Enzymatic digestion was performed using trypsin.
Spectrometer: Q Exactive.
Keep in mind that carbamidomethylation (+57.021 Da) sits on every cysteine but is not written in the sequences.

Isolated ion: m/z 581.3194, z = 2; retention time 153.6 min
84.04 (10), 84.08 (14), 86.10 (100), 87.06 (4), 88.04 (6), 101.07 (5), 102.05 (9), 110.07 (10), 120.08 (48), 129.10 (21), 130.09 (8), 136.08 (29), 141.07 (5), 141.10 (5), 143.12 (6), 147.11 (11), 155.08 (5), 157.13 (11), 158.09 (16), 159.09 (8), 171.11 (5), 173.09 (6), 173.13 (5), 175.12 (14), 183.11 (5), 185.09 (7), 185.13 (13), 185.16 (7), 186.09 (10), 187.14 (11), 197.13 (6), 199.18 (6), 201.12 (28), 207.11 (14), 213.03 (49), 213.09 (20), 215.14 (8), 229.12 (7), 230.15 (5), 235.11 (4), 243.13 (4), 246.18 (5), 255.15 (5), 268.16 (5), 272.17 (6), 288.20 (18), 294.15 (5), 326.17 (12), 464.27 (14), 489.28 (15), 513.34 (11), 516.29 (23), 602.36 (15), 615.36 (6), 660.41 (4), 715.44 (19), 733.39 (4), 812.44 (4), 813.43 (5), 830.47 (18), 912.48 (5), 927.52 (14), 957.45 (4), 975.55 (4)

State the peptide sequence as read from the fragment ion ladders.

Since the precursor at m/z 581.3194 has charge 2+, its neutral mass is 1160.624 Da.

With water plus a proton (19.018) as the starting point, the y ladder from the C-terminus reads:
y1 175.12: +156.10 = R
y2 288.20: +113.08 = L/I
y4 489.28: +201.08 = a gap consistent with N + S
y5 602.36: +113.08 = L/I
y6 715.44: +113.08 = L/I
y7 830.47: +115.03 = D
y8 927.52: +97.05 = P
Between the last y ion and the whole peptide (MH+): 234.11 = a gap consistent with A + Y, or F + S, or H + P

These steps get as far as <gap 234.11>PDLL<gap 201.08>LR, leaving the gaps open. Any L could be I.

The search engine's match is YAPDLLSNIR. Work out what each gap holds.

YA weighs 234.100, for the gap of 234.11.
SN weighs 201.075, for the gap of 201.08.
Calculated mass 1160.619 Da; observed 1160.624 Da.

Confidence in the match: 99%
What each peak is: 86.10 (imm(L/I)), 87.06 (imm(N)), 88.04 (imm(D)), 136.08 (imm(Y)), 158.09 (y1-NH3), 175.12 (y1), 207.11 (a2), 235.11 (b2), 288.20 (y2), 326.17 (int. PDL), 464.27 (y8²⁺), 489.28 (y4), 602.36 (y5), 715.44 (y6), 830.47 (y7), 927.52 (y8)